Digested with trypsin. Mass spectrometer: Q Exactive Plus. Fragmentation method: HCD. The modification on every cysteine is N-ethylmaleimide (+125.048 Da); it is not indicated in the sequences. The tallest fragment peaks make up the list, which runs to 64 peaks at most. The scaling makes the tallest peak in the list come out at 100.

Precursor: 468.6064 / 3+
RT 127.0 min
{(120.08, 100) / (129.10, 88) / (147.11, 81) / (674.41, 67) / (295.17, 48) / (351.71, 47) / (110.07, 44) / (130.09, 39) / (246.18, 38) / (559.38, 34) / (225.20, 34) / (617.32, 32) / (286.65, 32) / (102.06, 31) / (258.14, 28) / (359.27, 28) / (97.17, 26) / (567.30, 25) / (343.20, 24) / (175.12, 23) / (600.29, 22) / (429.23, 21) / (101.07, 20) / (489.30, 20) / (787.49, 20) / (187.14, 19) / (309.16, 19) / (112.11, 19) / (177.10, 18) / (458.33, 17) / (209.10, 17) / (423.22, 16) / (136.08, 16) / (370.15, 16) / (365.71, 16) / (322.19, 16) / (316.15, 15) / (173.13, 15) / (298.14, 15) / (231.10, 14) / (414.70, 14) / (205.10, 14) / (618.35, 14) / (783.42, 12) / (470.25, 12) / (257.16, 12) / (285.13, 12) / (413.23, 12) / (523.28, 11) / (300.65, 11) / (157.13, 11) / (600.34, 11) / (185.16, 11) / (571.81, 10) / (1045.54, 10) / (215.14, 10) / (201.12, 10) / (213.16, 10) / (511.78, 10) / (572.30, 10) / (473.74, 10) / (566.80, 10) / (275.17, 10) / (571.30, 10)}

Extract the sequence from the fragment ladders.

The precursor at m/z 468.6064 with charge 3+ has a neutral mass of 1402.797 Da.

For the y series, read from the C-terminus and start from water plus a proton (19.018):
y1 147.11: +128.09 = K
y2 246.18: +99.07 = V
y3 359.27: +113.09 = L/I
y4 458.33: +99.06 = V
y5 559.38: +101.05 = T
y6 674.41: +115.03 = D
y7 787.49: +113.08 = L/I
Step from the final y ion to the whole peptide (MH+): 616.31 = an open gap

We read the b series from the N-terminus, starting from a proton (1.007):
b? 413.23: +412.22 = an open gap
b? 470.25: +57.02 = G
b? 617.32: +147.07 = F
b? 1045.54: +428.22 = an open gap
The whole peptide (MH+ - H2O) lies 340.25 above the last b ion, matching an open gap

These steps get as far as [412.22 Da]GFLDTVLVK, leaving the gaps open. Each L may be isoleucine.

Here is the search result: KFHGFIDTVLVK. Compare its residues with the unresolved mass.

412.22 = KFH (calculated 412.222)
Whole peptide: calculated 1402.797 Da, measured 1402.797.

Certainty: 99%
Assignments: Imm-H at 110.07, Imm-F at 120.08, y1-H2O at 129.10, y1-NH3 at 130.09, y1 at 147.11, int. TV-CO at 173.13, int. GF-CO at 177.10, int. VL-CO at 185.16, int. TV at 201.12, int. GF at 205.10, int. VL at 213.16, y2 at 246.18, int. FH at 285.13, int. DTV-H2O at 298.14, b5-NH3++ at 300.65, b5++ at 309.16, int. DTV at 316.15, y3 at 359.27, b6++ at 365.71, b3 at 413.23, b7-NH3++ at 414.70, b7++ at 423.22, int. IDTV at 429.23, y4 at 458.33, b4 at 470.25, b8++ at 473.74, b9++ at 523.28, y5 at 559.38, b10-NH3++ at 571.30, b10-NH3++ iso1 at 571.81, b5-NH3 at 600.29, b5 at 617.32, y6 at 674.41, y7 at 787.49, b9 at 1045.54